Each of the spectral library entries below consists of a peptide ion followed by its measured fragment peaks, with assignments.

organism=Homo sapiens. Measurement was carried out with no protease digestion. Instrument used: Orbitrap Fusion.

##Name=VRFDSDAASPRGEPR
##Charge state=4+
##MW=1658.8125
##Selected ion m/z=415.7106
质荷比|相对强度 %|归属
115.086|5|
120.081|15|b2-NH3++
140.118|8|
159.076|5|int(AS)
173.476|4|
175.118|13|y1
221.128|10|
239.150|25|b2-NH3
255.144|5|y2-NH3
256.176|10|b2
272.171|100|y2
419.203|8|int(RFD)
440.225|8|y4-H2O
446.286|4|
458.236|7|y4
499.261|5|
518.271|55|b4
527.256|14|
570.299|9|
587.292|11|b5-H2O
597.311|7|y5-NH3
598.293|35|
605.302|16|b5
618.372|7|
621.263|6|
641.336|16|
669.330|32|
694.364|32|y6-NH3
702.320|16|b6-H2O
711.386|20|y6
720.331|80|b6
781.395|7|y7-NH3
784.362|8|
791.372|10|b7
798.420|47|y7
851.447|12|y8-H2O
869.456|83|y8
940.494|71|y9
1055.518|23|y10
1374.842|6|
END
Estimated probability: 99%